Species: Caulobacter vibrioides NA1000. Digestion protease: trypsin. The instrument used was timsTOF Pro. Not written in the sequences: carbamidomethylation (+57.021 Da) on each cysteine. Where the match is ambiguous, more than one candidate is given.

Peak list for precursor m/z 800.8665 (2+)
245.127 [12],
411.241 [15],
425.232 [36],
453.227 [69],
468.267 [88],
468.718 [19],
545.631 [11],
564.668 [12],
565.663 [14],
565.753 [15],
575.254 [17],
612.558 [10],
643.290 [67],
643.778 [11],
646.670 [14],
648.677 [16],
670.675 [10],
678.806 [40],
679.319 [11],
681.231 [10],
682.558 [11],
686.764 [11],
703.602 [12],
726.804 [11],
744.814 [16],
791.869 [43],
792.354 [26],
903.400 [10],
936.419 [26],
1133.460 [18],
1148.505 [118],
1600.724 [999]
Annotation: 411.24 y3 +HVR; 468.27 y4 +G; 936.42 y8; 468.72 y8 2+; 1148.51 y10 +PD; 643.29 y11 2+ +H; 678.81 y12 2+ +A; 453.23 b4; 903.40 b8; 1133.46 b10 +DD; 565.75 y10-H2O 2+; 425.23 a4; 791.87 parent-H2O 2+; 792.35 parent-NH3 2+; 1600.72 parent
Suggested sequence: IMAHPDTHDDGHVR
Estimated confidence: 99%
Modified residues: none | Molecular formula: C66H101N23O22S | Calculated monoisotopic mass: 1599.7212 Da | Share of listed intensity explained: 88% | Bonds covered: 7 of 13 | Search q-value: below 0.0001 | Taxon: Caulobacter vibrioides | Residues whose order the peaks leave open: I1-M2, P5-D6, T7-H8, H12-R14